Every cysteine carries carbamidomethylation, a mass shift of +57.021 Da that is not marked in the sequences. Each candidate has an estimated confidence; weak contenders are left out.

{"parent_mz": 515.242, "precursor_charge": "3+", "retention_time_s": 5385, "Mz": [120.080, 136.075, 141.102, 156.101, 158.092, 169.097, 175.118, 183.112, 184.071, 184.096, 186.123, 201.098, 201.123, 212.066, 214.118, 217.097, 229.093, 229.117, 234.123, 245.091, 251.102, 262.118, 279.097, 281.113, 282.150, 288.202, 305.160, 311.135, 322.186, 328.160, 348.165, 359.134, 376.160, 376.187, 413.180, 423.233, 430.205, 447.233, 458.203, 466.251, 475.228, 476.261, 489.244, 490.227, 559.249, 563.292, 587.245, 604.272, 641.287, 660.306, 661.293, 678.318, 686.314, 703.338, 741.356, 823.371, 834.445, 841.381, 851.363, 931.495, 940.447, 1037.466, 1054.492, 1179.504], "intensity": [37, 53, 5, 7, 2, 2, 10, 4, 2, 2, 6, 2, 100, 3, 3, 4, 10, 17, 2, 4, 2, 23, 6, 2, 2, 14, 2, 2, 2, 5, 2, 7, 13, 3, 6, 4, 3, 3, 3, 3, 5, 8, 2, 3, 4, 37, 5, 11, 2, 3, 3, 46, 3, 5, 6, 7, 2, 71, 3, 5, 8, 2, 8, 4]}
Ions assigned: 175.118 y1 +R; 322.186 y2 +F; 423.233 y3 +T; 563.292 y5 +S[-18.0106]A; 282.150 y5^2; 678.318 y6 +D; 841.381 y7 +Y; 940.447 y8 +V; 1054.492 y9 +N; 229.117 b2 +DI; 376.187 b3 +F; 490.227 b4 +N; 604.272 b5 +N; 703.338 b6 +V; 158.092 y1-NH3; 305.160 y2-NH3; 476.261 y4-H2O; 660.306 y6-H2O; 661.293 y6-NH3; 823.371 y7-H2O; 1037.466 y9-NH3; 587.245 b5-NH3; 686.314 b6-NH3; 201.123 a2; 186.123 int NV-CO; 201.098 int NN-CO; 214.118 int NV; 229.093 int NN; 234.123 int FN-CO; 251.102 int YD-CO; 262.118 int FN; 279.097 int YD; 328.160 int NNV; 376.160 int FNN; 475.228 int FNNV; 489.244 int IFNN; 120.080 immonium F; 136.075 immonium Y
Leading candidate: DIFNNVYDS[-18.0106]ATFR
ID confidence: 50%
Competing matches: DIFNNVYDSAT[-18.0106]FR 30%
These differ only in where the modification sits.
Measured neutral mass: 1542.704 Da

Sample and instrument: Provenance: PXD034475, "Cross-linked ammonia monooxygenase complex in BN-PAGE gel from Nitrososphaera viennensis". Sampled organism(s): Nitrososphaera viennensis EN76. Recorded for this sample: strain: EN76; material: membrane protein complex (ammonia monooxygenase band); treatment: DSSO cross-linking; medium: freshwater medium with ammonium chloride and pyruvate, continuous culture; extract: DDM membrane extract, BN-PAGE band 7. Digested with trypsin. Run on Q Exactive HF, fragmented with HCD.